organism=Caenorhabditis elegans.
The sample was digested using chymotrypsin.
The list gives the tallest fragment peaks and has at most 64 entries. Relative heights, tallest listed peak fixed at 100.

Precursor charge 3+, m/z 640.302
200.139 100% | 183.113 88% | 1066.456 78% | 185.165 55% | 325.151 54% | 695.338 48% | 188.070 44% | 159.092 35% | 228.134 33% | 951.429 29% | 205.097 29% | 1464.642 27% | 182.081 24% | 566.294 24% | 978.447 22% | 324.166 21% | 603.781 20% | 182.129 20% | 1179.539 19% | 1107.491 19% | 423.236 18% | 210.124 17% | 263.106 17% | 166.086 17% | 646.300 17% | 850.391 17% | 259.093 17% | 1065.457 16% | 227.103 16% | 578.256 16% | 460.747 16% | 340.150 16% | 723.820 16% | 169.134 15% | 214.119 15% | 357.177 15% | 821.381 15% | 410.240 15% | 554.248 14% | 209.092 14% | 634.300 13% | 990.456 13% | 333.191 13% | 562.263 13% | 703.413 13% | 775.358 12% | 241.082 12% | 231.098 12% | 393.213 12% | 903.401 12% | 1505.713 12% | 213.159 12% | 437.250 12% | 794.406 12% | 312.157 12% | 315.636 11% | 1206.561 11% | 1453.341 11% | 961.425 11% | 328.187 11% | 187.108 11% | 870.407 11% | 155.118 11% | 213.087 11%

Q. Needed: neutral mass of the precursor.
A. The expression (m/z − 1.00728) × 3 evaluates to 1917.884 Da.

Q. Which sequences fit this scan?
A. QVNIEEVEQC(cam)KNDKW
Confidence in the match: 99%

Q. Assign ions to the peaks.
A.
- y1, 205.097
- y2, 333.191
- y4, 562.263
- y6, 850.391
- y7, 978.447
- y8, 1107.491
- y8^2, 554.248
- y9, 1206.561
- y9^2, 603.781
- y11, 1464.642
- b2, 228.134
- y7-NH3, 961.425
- y11-H2O^2, 723.820
- b2-H2O, 210.124
- b3-H2O, 324.166
- b3-NH3, 325.151
- b4-H2O, 437.250
- b5-H2O, 566.294
- b6-H2O, 695.338
- b7-H2O, 794.406
- a2, 200.139
- parent-H2O^3, 634.300
- int VN, 214.119
- int EE-CO, 231.098
- int EE-H2O, 241.082
- int EE, 259.093
- int NIE, 357.177
- imm W, 159.092